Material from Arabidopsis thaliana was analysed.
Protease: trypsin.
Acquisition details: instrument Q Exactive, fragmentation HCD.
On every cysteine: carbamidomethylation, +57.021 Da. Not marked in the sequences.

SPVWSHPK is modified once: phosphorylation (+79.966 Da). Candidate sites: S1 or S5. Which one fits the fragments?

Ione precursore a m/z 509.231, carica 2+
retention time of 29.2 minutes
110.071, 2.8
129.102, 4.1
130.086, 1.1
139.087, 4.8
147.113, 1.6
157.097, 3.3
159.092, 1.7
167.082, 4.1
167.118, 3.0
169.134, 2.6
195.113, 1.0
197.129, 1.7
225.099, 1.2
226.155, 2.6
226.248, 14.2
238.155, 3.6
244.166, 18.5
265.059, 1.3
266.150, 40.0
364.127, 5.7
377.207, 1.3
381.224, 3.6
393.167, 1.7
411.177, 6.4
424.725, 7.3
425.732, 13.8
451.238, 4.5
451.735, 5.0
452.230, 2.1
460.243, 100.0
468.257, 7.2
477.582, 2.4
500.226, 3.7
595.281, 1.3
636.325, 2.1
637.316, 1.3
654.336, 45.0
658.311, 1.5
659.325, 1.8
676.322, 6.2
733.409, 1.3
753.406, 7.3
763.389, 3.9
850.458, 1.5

Fits S1, not S5: y7^2 at 425.732, y5 at 654.336 and y6 at 753.406. The peptide is S[Phospho]PVWSHPK; the site is S1.

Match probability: 99%
Peak labels: 460.243 = precursor-H3PO4^2; 654.336 = y5; 266.150 = b3-H3PO4; 244.166 = y2; 425.732 = y7^2; 753.406 = y6; 468.257 = y4; 411.177 = int WSH; 676.322 = b6-H3PO4; 364.127 = b3; 129.102 = y1-H2O; 167.082 = b2-H3PO4; 500.226 = precursor-H2O^2; 381.224 = y3; 110.071 = imm(H); 169.134 = int PV-CO; 226.155 = y2-H2O; 452.230 = b4-H3PO4; 636.325 = y5-H2O; 197.129 = int PV; 393.167 = int WSH-H2O; 159.092 = imm(W); 147.113 = y1; 850.458 = y7; 265.059 = b2; 377.207 = y6^2; 225.099 = int SH; 130.086 = y1-NH3